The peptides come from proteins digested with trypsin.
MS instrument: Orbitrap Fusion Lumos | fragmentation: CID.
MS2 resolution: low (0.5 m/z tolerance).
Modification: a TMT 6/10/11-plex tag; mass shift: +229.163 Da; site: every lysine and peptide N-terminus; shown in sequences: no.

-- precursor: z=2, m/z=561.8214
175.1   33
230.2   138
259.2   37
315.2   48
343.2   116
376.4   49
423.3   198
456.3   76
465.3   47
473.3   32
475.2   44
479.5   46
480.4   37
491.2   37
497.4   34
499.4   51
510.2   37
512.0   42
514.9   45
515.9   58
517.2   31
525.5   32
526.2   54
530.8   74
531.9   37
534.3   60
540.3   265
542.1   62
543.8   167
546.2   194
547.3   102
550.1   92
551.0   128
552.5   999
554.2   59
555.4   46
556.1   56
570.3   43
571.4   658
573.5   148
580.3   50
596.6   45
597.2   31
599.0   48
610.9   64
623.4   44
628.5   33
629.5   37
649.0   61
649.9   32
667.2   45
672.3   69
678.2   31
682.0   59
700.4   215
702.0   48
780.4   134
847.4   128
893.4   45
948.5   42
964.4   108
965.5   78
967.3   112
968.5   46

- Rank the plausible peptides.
  ILDEFTR [95%]

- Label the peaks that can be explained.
  y1 175.1, y2-NH3 259.2, a1 315.2, b1 343.2, y3 423.3, b2 456.3, y4-H2O 534.3, prec-H2O++ 552.5, b3 571.4, y5 667.2, b4 700.4, y6 780.4, b5 847.4, b6 948.5

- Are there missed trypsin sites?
  The peptide contains none.

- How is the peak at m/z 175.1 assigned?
  Peak m/z 175.1 -> y1: the last residue (R), charge 1+.